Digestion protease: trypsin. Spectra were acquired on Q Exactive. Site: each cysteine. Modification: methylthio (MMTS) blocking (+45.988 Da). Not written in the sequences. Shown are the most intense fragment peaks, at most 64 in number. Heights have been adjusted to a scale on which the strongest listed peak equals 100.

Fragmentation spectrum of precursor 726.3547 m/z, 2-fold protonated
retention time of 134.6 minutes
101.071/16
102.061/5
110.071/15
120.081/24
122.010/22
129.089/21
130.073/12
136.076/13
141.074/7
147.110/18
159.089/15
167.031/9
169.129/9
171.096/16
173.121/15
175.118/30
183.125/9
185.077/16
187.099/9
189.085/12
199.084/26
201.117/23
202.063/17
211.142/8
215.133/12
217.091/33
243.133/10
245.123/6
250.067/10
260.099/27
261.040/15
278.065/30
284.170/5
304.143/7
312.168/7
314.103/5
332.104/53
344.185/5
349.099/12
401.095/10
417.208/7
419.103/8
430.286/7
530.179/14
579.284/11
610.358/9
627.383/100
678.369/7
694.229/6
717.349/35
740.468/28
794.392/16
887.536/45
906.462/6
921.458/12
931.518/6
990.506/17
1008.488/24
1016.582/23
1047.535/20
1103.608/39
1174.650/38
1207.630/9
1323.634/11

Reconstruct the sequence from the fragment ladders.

The 2+ precursor at m/z 726.3547 corresponds to a neutral mass of 1450.695 Da.

y-ion ladder, read starting at the C-terminus, from H2O plus a proton (19.018):
y1 175.118: +156.100 = R
y? 627.383: +452.265 = an open gap
y? 740.468: +113.085 = L/I
y? 887.536: +147.068 = F
y? 1016.582: +129.046 = E
y? 1103.608: +87.026 = S
y? 1174.650: +71.042 = A
y? 1323.634: +148.984 = C(+45.99)
From the last y ion up to MH+: 128.07 = Q

Starting from a proton (1.007), the b series reads from the N-terminus:
b2 278.065: +277.058 = a gap, perhaps C(+45.99) + Q
b3 349.099: +71.034 = A

So far the sequence reads QCASEFL<452.265>R, with masses in place of the unread parts. Mass does not tell L from I, so L stands for either.

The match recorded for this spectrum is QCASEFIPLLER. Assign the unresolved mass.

PLLE weighs 452.263, for the gap of 452.265.
The peptide's calculated mass is 1450.695 Da.

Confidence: 0.99
Matched peaks:
* 101.071 = a1
* 120.081 = Imm-F
* 175.118 = y1
* 211.142 = int. IP
* 243.133 = int. LE
* 250.067 = a2
* 261.040 = b2-NH3
* 278.065 = b2
* 349.099 = b3
* 419.103 = b4-NH3
* 610.358 = y5-NH3
* 627.383 = y5
* 694.229 = b6-H2O
* 717.349 = parent-H2O^2+
* 740.468 = y6
* 887.536 = y7
* 1016.582 = y8
* 1103.608 = y9
* 1174.650 = y10
* 1323.634 = y11